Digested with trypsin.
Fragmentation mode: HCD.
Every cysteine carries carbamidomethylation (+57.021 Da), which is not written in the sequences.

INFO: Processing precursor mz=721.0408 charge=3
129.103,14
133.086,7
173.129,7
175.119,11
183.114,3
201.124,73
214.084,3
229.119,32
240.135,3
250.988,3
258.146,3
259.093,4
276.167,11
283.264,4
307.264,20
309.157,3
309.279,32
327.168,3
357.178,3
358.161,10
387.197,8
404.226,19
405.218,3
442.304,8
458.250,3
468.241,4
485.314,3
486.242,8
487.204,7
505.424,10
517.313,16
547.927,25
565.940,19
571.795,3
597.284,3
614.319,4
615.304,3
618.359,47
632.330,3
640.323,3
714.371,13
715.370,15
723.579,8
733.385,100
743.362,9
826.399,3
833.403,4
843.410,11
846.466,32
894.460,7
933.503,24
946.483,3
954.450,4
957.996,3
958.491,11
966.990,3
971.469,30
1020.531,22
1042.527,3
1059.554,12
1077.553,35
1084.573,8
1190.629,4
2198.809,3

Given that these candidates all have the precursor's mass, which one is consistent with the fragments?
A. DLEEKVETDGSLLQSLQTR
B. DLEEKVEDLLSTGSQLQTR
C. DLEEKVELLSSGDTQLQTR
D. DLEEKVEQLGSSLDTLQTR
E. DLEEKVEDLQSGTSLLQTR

Answer: D
Matched b and y ions by option: 12 for A, 12 for B, 11 for C, 20 for D and 11 for E.

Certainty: 99%
Fragment annotation:
  175.119 y1
  276.167 y2
  404.226 y3
  517.313 y4
  618.359 y5
  733.385 y6
  846.466 y7
  933.503 y8
  1020.531 y9
  1077.553 y10
  1190.629 y11
  966.990 y17²⁺
  229.119 b2
  358.161 b3
  487.204 b4
  615.304 b5
  714.371 b6
  843.410 b7
  971.469 b8
  486.242 b8²⁺
  387.197 y3-NH3
  458.250 y8-H2O²⁺
  1059.554 y10-H2O
  957.996 y17-H2O²⁺
  958.491 y17-NH3²⁺
  597.284 b5-H2O
  954.450 b8-NH3
  201.124 a2
  715.370 p-NH3³⁺
  240.135 int EK-H2O
  258.146 int EK
  259.093 int EE
  357.178 int VEQ